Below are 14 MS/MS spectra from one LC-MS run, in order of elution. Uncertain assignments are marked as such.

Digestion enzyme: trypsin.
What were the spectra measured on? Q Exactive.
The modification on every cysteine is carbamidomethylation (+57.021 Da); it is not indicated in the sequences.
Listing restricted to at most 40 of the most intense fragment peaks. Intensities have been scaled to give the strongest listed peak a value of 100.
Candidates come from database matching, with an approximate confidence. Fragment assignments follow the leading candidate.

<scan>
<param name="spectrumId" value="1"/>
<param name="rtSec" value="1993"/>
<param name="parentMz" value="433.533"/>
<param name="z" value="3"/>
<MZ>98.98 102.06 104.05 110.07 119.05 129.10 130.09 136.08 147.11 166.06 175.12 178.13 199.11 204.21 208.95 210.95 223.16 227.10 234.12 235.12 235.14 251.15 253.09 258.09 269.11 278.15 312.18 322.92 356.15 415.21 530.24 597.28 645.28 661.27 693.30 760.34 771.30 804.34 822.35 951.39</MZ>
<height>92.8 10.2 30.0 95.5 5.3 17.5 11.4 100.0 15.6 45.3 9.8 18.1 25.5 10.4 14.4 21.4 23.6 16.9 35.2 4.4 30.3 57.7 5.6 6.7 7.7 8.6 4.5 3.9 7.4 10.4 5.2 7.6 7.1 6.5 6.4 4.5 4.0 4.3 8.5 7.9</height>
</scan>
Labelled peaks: 102.06 = imm(E), 104.05 = imm(M), 110.07 = imm(H), 129.10 = y1-H2O, 130.09 = y1-NH3, 136.08 = imm(Y), 147.11 = y1, 199.11 = PE-CO internal, 223.16 = a2, 227.10 = PE internal, 235.12 = HP internal, 251.15 = b2, 253.09 = DH internal, 269.11 = HM internal, 278.15 = y2, 356.15 = PEE internal, 415.21 = y3, 530.24 = y4, 693.30 = y5, 771.30 = PEEYDH internal, 804.34 = y6-H2O, 822.35 = y6, 951.39 = y7
Assignment: LHPEEYDHMK
Confidence in the match: almost certain
Molecular formula: C57H83N15O18S; Intensity explained: 60%; Order not fixed by the main ion series: L1-H2

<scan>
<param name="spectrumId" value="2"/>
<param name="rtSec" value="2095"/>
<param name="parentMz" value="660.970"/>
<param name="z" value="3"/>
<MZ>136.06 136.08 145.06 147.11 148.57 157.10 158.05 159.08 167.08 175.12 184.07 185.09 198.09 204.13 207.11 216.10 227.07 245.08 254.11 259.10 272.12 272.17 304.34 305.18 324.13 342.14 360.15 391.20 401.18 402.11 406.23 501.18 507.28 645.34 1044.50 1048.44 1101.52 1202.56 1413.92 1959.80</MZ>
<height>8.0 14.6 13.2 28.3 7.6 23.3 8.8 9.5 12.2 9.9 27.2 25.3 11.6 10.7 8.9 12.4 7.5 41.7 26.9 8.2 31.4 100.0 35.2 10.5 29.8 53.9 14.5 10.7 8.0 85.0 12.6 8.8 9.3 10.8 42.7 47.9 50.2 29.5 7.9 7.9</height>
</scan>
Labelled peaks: 145.06 = b2, 147.11 = y1, 184.07 = b3-H2O, 198.09 = GGT-H2O internal, 216.10 = GGT internal, 254.11 = PSS-H2O internal, 259.10 = b4, 272.12 = PSS internal, 305.18 = y3, 342.14 = b5-H2O, 360.15 = b5, 406.23 = y4, 507.28 = y5, 1044.50 = y10, 1101.52 = y11, 1202.56 = y12
Assignment: GSGGTPSSFTGPSTDHTTGTK picked at isotope +1
Confidence in the match: almost certain
Molecular formula: C81H126N24O34; Intensity explained: 41%; Order not fixed by the main ion series: G1-S2, P6-F9, P12-H16, G19-T20

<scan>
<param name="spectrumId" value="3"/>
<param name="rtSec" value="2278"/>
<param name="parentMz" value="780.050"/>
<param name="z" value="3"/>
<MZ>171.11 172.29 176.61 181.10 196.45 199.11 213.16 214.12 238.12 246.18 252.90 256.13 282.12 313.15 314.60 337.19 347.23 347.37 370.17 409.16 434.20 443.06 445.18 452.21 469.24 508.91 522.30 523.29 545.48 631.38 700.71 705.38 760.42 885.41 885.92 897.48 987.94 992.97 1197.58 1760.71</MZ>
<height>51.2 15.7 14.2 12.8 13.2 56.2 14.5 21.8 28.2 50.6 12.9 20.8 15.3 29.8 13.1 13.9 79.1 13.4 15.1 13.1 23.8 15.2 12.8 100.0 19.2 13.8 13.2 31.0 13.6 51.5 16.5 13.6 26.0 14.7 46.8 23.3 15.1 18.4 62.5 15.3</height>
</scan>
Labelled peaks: 171.11 = PT-CO internal, 181.10 = PT-H2O internal, 199.11 = PT internal, 214.12 = NV internal, 238.12 = GPT-H2O internal, 246.18 = y2, 256.13 = GPT internal, 282.12 = GSH internal, 313.15 = PTN internal, 337.19 = b4-H2O, 347.23 = y3, 370.17 = GPTN internal, 445.18 = GSHY internal, 452.21 = b5-NH3, 469.24 = b5, 631.38 = y6, 760.42 = y7, 885.41 = y16 2+, 885.92 = y16 2+ M+1, 897.48 = y8
Assignment: VGPTNVGSHYQGQDHEGQVTVK picked at isotope +1
Confidence in the match: highly likely
Molecular formula: C99H153N31O35; Intensity explained: 66%; Order not fixed by the main ion series: V1-N5, G7-D14, G17-V19, V21-K22

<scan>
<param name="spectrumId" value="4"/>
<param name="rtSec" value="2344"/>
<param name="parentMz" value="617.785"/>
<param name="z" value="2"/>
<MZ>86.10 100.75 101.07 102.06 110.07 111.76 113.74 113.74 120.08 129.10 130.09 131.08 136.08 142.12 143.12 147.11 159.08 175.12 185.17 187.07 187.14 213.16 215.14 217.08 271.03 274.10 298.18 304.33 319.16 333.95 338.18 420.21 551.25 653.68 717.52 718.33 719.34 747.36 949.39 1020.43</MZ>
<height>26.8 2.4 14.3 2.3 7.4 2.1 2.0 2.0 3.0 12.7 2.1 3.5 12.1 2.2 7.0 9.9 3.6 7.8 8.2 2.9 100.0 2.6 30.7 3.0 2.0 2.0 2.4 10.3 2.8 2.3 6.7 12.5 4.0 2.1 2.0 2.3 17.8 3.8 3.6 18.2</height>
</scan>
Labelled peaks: no ion series assigned
Assignment: not identified

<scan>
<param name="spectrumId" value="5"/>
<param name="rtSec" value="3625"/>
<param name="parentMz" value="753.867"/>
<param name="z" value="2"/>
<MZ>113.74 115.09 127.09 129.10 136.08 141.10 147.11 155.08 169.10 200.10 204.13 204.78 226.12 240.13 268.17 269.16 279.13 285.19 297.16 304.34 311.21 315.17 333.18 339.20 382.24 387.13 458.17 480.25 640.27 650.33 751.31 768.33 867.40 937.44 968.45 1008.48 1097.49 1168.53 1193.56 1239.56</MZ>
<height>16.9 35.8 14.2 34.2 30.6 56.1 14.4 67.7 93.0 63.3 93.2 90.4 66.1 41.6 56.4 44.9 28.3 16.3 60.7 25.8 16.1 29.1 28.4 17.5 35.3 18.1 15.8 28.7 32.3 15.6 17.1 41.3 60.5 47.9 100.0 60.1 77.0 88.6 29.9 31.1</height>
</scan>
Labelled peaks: 200.10 = b3, 650.33 = y6, 937.44 = y9, 1008.48 = y10
Assignment: GAALN[+0.9840]AAASEMVSASR
Confidence in the match: about even
Runners-up: GAALNAAASEMVSASR picked at isotope +1, less likely
Either deamidation, or the instrument picked a heavier isotope.

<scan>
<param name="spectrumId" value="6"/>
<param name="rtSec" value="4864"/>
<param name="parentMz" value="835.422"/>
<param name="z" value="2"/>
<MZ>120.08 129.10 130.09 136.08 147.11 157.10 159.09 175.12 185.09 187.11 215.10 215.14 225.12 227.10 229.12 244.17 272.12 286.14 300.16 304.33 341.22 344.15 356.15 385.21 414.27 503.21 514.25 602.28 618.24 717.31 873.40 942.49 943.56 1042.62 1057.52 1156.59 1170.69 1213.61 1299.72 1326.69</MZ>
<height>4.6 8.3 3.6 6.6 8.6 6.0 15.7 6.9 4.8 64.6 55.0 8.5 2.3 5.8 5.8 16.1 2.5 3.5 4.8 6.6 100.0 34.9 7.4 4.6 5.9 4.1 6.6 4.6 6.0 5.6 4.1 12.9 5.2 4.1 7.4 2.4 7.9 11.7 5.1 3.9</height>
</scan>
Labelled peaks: 120.08 = imm(F), 129.10 = y1-H2O, 130.09 = y1-NH3, 147.11 = y1, 157.10 = GV internal, 187.11 = a2, 215.10 = b2, 227.10 = PE internal, 229.12 = VE internal, 244.17 = y2, 272.12 = GVD internal, 300.16 = ELG internal, 341.22 = y3, 344.15 = b3, 356.15 = PEE internal, 385.21 = LGVD internal, 503.21 = PEEF internal, 514.25 = b5, 602.28 = PEEFV internal, 942.49 = y8, 1057.52 = y9, 1156.59 = y10, 1213.61 = y11, 1326.69 = y12
Assignment: DVELGVDPEEFVPPK
Confidence in the match: almost certain
Molecular formula: C76H116N16O26; Intensity explained: 80%; Order not fixed by the main ion series: D1-V2, P8-V12

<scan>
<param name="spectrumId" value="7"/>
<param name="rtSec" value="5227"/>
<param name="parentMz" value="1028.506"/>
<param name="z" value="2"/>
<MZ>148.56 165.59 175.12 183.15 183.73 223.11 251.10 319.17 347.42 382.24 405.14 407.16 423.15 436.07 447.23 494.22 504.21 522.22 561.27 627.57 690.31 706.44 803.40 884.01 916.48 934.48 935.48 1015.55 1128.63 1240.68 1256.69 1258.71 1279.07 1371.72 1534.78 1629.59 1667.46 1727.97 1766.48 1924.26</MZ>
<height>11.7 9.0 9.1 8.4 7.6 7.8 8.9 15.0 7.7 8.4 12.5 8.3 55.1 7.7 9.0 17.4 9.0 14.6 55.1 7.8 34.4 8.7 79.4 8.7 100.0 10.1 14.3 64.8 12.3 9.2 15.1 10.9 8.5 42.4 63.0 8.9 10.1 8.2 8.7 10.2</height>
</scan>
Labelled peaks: 175.12 = y1, 223.11 = SY-CO internal, 251.10 = SY internal, 319.17 = y3, 405.14 = b4-H2O, 407.16 = YDQ internal, 423.15 = b4, 447.23 = y4, 494.22 = a5, 504.21 = b5-H2O, 522.22 = b5, 561.27 = y5, 690.31 = y6, 803.40 = y7, 916.48 = y8, 1015.55 = y9, 1128.63 = y10, 1256.69 = y11, 1371.72 = y12, 1534.78 = y13
Assignment: DSYGVYDQLVILENQSGR
Confidence in the match: almost certain
Molecular formula: C89H138N24O32; Intensity explained: 77%; Order not fixed by the main ion series: D1-G4, S16-G17

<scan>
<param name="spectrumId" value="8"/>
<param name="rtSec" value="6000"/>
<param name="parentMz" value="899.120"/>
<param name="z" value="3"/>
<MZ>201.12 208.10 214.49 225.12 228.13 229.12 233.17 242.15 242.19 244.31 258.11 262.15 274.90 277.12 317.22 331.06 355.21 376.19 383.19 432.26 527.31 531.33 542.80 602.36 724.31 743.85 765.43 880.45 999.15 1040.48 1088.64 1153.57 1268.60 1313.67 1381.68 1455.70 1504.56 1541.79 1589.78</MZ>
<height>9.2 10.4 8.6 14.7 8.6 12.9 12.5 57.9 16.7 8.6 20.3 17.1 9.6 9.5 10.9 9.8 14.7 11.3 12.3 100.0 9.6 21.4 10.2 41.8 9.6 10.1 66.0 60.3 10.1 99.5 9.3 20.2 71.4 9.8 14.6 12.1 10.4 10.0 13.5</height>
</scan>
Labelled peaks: 201.12 = LS internal, 228.13 = VQ internal, 229.12 = EV internal, 242.19 = b2, 258.11 = QE internal, 262.15 = y2, 277.12 = EF internal, 376.19 = FID internal, 383.19 = PEGV internal, 432.26 = y4, 531.33 = y5, 602.36 = y6, 765.43 = y7, 880.45 = y8, 1040.48 = y9, 1153.57 = y10, 1268.60 = y11, 1313.67 = b12, 1381.68 = y12, 1541.79 = b14
Assignment: IKPEGVGEVQEFIDICDYAVGLSR picked at isotope +1
Confidence in the match: highly likely
Molecular formula: C119H188N30O39S; Intensity explained: 71%; Order not fixed by the main ion series: I1-K2, P3-F12, G21-L22, S23-R24

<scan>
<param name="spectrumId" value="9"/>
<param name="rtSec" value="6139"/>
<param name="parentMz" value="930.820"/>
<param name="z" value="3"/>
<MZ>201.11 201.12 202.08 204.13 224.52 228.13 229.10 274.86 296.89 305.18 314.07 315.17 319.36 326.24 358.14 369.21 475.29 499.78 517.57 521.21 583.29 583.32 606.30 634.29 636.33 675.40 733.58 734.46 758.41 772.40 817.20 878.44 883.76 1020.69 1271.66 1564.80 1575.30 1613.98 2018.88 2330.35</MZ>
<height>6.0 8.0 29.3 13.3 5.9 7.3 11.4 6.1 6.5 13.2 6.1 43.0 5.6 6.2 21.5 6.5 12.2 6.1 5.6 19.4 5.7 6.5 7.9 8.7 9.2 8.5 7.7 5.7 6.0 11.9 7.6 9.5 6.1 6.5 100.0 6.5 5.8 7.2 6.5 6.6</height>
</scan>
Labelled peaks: 201.12 = y4-NH3 2+, 202.08 = b2, 204.13 = y2, 228.13 = NL internal, 305.18 = y3, 315.17 = b3, 475.29 = y5, 636.33 = y13 2+, 675.40 = y7, 772.40 = b8, 1271.66 = y13
Assignment: SNLVGMGIIP[+15.9949]LEYLPGQNAESLGLTGK picked at isotope +3
Confidence in the match: more likely than not
Runners-up: SNLVGM[+15.9949]GIIPLEYLPGQNAESLGLTGK picked at isotope +3, less likely
The fragments leave the site open.

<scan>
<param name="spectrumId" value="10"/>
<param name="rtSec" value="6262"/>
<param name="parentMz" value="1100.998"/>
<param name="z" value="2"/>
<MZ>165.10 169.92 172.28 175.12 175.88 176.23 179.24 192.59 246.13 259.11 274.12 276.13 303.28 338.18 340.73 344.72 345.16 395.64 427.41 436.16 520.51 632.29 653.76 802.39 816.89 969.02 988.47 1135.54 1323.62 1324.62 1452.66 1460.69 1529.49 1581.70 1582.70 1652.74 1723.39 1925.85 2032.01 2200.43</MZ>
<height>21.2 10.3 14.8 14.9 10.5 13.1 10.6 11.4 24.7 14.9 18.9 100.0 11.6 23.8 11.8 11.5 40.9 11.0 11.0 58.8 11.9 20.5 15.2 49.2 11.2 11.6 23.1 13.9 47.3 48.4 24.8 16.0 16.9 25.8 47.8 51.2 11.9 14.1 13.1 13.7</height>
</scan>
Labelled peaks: 175.12 = y1, 246.13 = CL-CO internal, 259.11 = b2-NH3, 274.12 = CL internal, 276.13 = b2, 338.18 = y2, 345.16 = CLA internal, 436.16 = b3, 632.29 = y4, 802.39 = y6, 988.47 = y7, 1135.54 = y8, 1323.62 = y10, 1324.62 = y10 M+1, 1452.66 = y11, 1581.70 = y12, 1582.70 = y12 M+1, 1652.74 = y13, 1925.85 = y15
Assignment: FQCLAEESTFWGLMYYR
Confidence in the match: almost certain
Molecular formula: C102H141N23O28S2; Intensity explained: 71%; Order not fixed by the main ion series: F1-Q2, S8-T9, G12-L13, M14-Y15

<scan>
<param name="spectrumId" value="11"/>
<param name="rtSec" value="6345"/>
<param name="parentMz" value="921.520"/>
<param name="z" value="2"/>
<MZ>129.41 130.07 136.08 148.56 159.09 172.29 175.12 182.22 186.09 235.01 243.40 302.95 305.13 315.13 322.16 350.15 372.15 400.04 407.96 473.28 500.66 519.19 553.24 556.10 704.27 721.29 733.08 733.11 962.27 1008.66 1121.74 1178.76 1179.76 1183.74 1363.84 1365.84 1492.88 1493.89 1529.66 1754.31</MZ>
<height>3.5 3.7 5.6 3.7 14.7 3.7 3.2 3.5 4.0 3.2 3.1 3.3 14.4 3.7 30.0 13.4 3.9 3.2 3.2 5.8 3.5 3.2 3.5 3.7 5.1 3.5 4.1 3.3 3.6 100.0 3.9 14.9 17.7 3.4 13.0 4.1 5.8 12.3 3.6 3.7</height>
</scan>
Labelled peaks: no ion series assigned
Assignment: no peptide assigned

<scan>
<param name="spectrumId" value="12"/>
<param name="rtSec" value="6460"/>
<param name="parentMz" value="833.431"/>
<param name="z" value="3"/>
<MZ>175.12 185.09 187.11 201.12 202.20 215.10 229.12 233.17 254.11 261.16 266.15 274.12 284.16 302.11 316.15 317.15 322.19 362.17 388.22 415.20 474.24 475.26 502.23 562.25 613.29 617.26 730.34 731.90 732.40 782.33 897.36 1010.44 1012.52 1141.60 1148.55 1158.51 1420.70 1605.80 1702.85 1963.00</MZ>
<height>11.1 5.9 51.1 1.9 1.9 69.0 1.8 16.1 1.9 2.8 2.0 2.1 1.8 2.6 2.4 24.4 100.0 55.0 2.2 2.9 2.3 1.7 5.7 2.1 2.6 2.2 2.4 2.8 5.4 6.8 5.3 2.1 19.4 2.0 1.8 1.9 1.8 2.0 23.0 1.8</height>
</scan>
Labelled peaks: 175.12 = y1, 388.22 = y4, 475.26 = y5, 1012.52 = b21 2+
Assignment: GSASFGSKSLSCLGGSRSLALSAAAR
Confidence in the match: less likely
Runners-up: EQMLIFLSDARWESFLGWLR picked at isotope +1, less likely
The evidence is split between these peptides.

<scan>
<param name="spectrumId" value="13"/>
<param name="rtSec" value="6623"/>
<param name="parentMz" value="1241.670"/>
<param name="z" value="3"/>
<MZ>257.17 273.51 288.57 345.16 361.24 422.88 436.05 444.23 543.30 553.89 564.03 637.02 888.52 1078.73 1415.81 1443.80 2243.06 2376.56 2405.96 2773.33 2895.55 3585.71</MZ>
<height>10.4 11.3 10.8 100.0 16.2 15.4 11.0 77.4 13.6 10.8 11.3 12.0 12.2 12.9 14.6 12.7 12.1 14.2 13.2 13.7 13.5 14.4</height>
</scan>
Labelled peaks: 345.16 = b3, 361.24 = y3, 444.23 = b4, 543.30 = b5, 888.52 = y8, 1415.81 = y13
Assignment: NVMVVGSGLMGAGIAQVAAVTNHQVTLVDQTNAILTK picked at isotope +2
Confidence in the match: about even

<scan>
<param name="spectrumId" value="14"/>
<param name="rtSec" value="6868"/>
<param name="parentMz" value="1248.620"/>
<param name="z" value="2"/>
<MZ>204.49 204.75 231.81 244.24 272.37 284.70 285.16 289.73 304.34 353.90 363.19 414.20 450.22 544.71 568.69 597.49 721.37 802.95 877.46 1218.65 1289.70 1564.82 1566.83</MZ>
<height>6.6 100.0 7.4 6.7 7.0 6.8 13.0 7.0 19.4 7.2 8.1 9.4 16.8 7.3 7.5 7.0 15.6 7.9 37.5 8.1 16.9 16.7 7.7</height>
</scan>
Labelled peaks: 285.16 = b3, 363.19 = y3, 414.20 = b4, 450.22 = y4, 721.37 = y7, 877.46 = y9, 1218.65 = y12, 1289.70 = y13, 1564.82 = y15
Assignment: NAVEESMAVFQAEIVGVSALSSEK picked at isotope +1
Confidence in the match: highly likely
Molecular formula: C107H175N27O39S; Intensity explained: 41%; Order not fixed by the main ion series: N1-V3, E5-V9, F10-Q11, E13-V15, G16-V17, S18-L20, S22-K24